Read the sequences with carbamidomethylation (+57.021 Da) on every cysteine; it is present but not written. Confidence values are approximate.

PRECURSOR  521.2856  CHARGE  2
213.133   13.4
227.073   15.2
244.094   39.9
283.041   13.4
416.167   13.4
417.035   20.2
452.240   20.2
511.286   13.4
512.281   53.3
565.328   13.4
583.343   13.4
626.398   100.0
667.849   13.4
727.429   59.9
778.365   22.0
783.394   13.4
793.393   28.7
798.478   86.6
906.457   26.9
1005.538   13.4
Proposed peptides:
  DQATPIQLR (90%)
PTMs: none; Theoretical neutral mass: 1040.5615 Da; Measured neutral mass: 1040.557 Da
Fragment assignments: 227.07 b2-NH3, 244.09 b2, 416.17 b4, 512.28 precursor-H2O^2, 626.40 y5, 727.43 y6, 798.48 y7

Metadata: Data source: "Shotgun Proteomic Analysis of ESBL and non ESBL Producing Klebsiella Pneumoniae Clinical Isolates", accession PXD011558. The biological material was derived from Klebsiella pneumoniae subsp. pneumoniae KP5-1. Digestion enzyme: trypsin. Instrument: TripleTOF 5600.